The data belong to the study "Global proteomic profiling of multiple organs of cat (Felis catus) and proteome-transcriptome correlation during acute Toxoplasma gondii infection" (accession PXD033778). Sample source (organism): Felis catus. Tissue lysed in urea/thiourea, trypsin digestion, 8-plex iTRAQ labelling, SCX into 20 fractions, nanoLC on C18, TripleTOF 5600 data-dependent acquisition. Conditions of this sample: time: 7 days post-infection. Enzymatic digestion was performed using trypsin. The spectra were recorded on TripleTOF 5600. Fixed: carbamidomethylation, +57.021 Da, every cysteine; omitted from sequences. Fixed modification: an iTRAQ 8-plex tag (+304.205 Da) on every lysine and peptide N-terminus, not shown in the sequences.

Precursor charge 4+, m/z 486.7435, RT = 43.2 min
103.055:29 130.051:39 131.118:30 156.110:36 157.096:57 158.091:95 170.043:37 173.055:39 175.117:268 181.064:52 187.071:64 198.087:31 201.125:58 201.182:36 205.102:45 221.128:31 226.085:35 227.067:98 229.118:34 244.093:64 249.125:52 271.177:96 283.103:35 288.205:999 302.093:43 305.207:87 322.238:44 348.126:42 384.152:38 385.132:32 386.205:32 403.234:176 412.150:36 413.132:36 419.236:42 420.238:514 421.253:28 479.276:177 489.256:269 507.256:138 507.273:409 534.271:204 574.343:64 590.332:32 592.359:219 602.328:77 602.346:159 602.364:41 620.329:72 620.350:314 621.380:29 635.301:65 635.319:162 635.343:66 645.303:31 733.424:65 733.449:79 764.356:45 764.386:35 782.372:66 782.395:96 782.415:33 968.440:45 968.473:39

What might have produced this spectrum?
#1 DSLLQDGEFTMDLR	near certain, 99%

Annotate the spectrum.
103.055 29 unassigned
130.051 39 unassigned
131.118 30 unassigned
156.110 36 unassigned
157.096 57 unassigned
158.091 95 y(1)-NH3
170.043 37 unassigned
173.055 39 internal DG
175.117 268 y(1)
181.064 52 unassigned
187.071 64 internal GE
198.087 31 unassigned
201.125 58 internal SL
201.182 36 unassigned
205.102 45 unassigned
221.128 31 internal FT-CO
226.085 35 unassigned
227.067 98 unassigned
229.118 34 internal DL
244.093 64 internal QD
249.125 52 internal FT
271.177 96 y(2)-NH3
283.103 35 unassigned
288.205 999 y(2)
302.093 43 unassigned
305.207 87 unassigned
322.238 44 unassigned
348.126 42 unassigned
384.152 38 unassigned
385.132 32 unassigned
386.205 32 y(3)-NH3
403.234 176 y(3)
412.150 36 unassigned
413.132 36 unassigned
419.236 42 unassigned
420.238 514 b(1)
421.253 28 unassigned
479.276 177 a(2)
489.256 269 b(2)-H2O
507.256 138 unassigned
507.273 409 b(2)
534.271 204 y(4)
574.343 64 unassigned
590.332 32 unassigned
592.359 219 a(3)
602.328 77 unassigned
602.346 159 b(3)-H2O
602.364 41 unassigned
620.329 72 unassigned
620.350 314 b(3)
621.380 29 unassigned
635.301 65 unassigned
635.319 162 y(5)
635.343 66 unassigned
645.303 31 unassigned
733.424 65 unassigned
733.449 79 b(4)
764.356 45 unassigned
764.386 35 y(6)-H2O
782.372 66 unassigned
782.395 96 y(6)
782.415 33 unassigned
968.440 45 y(8)
968.473 39 unassigned

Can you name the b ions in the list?
b1, b2, b3 and b4.